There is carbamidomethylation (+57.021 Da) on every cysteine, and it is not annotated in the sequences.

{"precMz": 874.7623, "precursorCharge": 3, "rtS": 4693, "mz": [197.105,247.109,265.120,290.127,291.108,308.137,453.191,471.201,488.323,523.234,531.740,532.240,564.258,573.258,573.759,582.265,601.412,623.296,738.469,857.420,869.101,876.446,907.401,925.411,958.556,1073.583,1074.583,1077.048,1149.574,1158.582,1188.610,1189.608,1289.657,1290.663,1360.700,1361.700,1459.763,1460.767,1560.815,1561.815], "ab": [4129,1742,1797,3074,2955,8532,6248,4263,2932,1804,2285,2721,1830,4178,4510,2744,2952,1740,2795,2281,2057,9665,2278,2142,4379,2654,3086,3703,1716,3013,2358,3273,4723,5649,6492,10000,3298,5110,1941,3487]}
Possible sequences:
- (+42.01)-HQYPVEEHTVATDDGYHLTVLR (high)
Monoisotopic mass: 2621.2510 Da
Error: +5.4 ppm
Explained intensity: 77%
Taxon: Bombyx mori
Precursor neutral mass: 2621.265 Da
Order not fixed by the main ion series: H1-Q2, P4-E7, G15-Y16, T19-R22
Peak annotations: 1361.700 = y12 isotope, 308.137 = b2, 1360.700 = y12, 453.191 = b3-H2O, 1290.663 = y11 isotope, 1460.767 = y13 isotope, 1289.657 = y11, 573.759 = b9-H2O 2+ isotope, 958.556 = y8, 471.201 = b3, 573.258 = b9-H2O 2+, 1561.815 = y14 isotope, 1459.763 = y13, 1189.608 = y10 isotope, 1074.583 = y9 isotope, 290.127 = b2-H2O, 291.108 = b2-NH3, 601.412 = y5, 488.323 = y4, 738.469 = y6, 582.265 = b9 2+, 532.240 = b8 2+ isotope, 1073.583 = y9, 1188.610 = y10, 531.740 = b8 2+, 907.401 = b7-H2O, 925.411 = b7, 1560.815 = y14, 1149.574 = y20-NH3 2+

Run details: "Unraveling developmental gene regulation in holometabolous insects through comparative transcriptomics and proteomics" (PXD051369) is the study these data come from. Organism(s): Bombyx mori. Sample conditions: material: whole animal; time: egg, freshly laid (white); stage: egg. Enzyme used for proteolysis: trypsin. Fragmentation: HCD; instrument: Orbitrap Exploris 480.